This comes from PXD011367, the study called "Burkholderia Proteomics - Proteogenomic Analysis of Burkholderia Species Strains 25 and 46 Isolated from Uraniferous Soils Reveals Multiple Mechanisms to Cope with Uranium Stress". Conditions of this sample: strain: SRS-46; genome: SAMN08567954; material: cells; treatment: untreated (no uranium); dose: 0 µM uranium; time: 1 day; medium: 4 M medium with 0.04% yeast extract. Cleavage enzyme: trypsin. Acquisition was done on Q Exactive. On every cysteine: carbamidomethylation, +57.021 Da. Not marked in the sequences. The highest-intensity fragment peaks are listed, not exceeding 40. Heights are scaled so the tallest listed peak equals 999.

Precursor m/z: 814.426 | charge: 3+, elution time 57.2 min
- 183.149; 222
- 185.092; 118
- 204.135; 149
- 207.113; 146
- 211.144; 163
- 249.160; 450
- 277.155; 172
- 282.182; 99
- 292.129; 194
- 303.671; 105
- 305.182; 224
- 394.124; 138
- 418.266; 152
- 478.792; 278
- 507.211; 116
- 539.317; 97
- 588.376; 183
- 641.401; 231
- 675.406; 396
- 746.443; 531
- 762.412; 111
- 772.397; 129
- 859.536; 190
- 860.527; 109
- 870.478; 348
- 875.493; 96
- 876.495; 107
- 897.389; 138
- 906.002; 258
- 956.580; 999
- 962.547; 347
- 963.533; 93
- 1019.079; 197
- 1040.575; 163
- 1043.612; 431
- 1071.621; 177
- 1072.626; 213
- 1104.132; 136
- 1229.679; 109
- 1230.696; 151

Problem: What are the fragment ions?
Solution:
183.149: int. PL-CO
185.092: int. SP
204.135: y2
211.144: int. PL
249.160: a2
277.155: b2
282.182: int. PLA
305.182: y3
394.124: int. YDD
418.266: y4
478.792: y10++
507.211: b4
539.317: int. PLASGL
588.376: y6
675.406: y7
746.443: y8
859.536: y9
956.580: y10
1043.612: y11
1229.679: y12

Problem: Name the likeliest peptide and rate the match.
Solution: LYDDYGLGLTTWSPLASGLLTGK
Estimated confidence: very strong, 99%

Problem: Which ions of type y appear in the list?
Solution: y2, y3, y4, y6, y7, y8, y9, y10, y11 and y12.